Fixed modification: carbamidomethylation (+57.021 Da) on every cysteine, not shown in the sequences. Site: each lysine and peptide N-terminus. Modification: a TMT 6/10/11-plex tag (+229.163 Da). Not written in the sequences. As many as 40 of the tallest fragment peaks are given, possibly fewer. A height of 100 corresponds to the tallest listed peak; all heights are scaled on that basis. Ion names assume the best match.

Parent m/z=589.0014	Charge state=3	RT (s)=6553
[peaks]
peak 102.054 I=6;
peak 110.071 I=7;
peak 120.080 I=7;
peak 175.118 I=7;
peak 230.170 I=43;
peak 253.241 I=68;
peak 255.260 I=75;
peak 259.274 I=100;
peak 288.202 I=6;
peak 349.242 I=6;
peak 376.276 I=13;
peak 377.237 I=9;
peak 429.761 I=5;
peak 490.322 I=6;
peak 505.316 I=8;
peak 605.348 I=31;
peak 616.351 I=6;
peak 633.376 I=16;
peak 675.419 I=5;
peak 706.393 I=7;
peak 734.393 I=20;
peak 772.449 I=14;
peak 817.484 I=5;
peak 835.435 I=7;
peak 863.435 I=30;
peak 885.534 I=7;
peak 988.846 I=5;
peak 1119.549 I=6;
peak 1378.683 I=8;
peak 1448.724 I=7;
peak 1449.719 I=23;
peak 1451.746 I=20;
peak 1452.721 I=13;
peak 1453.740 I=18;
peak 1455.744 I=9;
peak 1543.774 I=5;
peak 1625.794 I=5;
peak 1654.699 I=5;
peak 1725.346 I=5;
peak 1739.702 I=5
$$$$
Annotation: 376.276 is y1 +K | 505.316 is y2 +E | 633.376 is y3 +Q | 377.237 is b1 +F | 490.322 is b2 +L | 605.348 is b3 +D | 734.393 is b4 +E | 863.435 is b5 +E | 616.351 is y3-NH3 | 772.449 is y4-NH3 | 885.534 is y5-NH3 | 349.242 is a1 | 706.393 is a4 | 835.435 is a5 | 102.054 is Imm-E | 120.080 is Imm-F | 230.170 is tag ion
Suggested sequence: FLDEEIRQEK (confidence 99%)
PTMs: only the fixed ones | Calculated monoisotopic mass: 1763.9823 Da | Intensity explained: 36% | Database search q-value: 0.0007 | Taxon: Mytilus galloprovincialis | Stretches of unproven order: I6-R7

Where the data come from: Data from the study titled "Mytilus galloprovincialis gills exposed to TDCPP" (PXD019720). The sample comes from Mytilus galloprovincialis. Sample details: run type: fraction series; material: gills; mixed conditions: control, solvent control (acetone) and TDCPP 10 µg/L at 7 and 28 days; extract: high pH reversed-phase peptide fraction; fraction: fraction 3. The protein sample was treated with trypsin for digestion. Instrument used: LTQ Orbitrap Elite.